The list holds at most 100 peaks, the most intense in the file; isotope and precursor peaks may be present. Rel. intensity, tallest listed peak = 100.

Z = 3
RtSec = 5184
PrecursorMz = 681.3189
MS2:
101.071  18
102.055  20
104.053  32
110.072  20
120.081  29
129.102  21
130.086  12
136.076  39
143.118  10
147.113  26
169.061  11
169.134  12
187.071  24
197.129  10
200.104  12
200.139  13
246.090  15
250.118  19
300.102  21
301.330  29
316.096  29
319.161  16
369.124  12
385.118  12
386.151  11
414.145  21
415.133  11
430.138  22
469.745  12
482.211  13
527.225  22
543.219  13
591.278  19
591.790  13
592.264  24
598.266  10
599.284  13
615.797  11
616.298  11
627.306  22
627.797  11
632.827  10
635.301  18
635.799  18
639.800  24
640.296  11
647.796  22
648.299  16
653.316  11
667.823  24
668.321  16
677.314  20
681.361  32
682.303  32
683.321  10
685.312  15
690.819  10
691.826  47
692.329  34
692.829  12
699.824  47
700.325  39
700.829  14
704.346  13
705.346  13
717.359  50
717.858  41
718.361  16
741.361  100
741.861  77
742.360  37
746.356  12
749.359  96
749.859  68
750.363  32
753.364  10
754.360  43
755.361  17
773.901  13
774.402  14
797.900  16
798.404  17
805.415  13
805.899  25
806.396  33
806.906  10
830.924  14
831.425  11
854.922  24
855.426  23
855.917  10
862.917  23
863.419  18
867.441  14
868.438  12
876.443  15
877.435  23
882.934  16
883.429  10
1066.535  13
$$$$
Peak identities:
741.36	y13²⁺
749.36	y7-NH3
741.86	y13²⁺ isotope
691.83	y12²⁺
742.36	y13²⁺ 2nd isotope
692.33	y12²⁺ isotope
104.05	Imm-M
750.36	y7-NH3 isotope
120.08	Imm-F
316.10	b3-H2O
147.11	y1
854.92	y15²⁺
187.07	b2
855.43	y15²⁺ isotope
430.14	b4-H2O
627.31	y11²⁺
129.10	y1-H2O
102.06	a1
798.40	y14²⁺ isotope
797.90	y14²⁺
319.16	y3
543.22	b5-H2O
591.79	y10²⁺
692.83	y12²⁺ 2nd isotope
130.09	y1-NH3
169.06	b2-H2O
683.32	y12-NH3²⁺
Proposed peptide: EGM[Oxidation]NIVEAMERFGSRN[Deamidated]GK
Confidence: leaning, 65%
Next best: EGMNIVEAM[Oxidation]ERFGSRN[Deamidated]GK (doubtful, 30%)
The peaks do not settle the modification site.
Source protein: Peptidyl-prolyl cis-trans isomerase A (Ppia, P17742); Residues: 134-151; Taxon: Mus musculus; Precursor neutral mass: 2040.935 Da

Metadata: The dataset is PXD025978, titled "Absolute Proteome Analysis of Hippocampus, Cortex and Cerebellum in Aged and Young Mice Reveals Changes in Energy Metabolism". The sample under study is from Mus musculus. Conditions of this sample: strain: C57BL/10J; extract: SDS lysate, MED FASP LysC and trypsin digest. Proteolysis was carried out with trypsin. Acquisition: HCD on Q Exactive HF.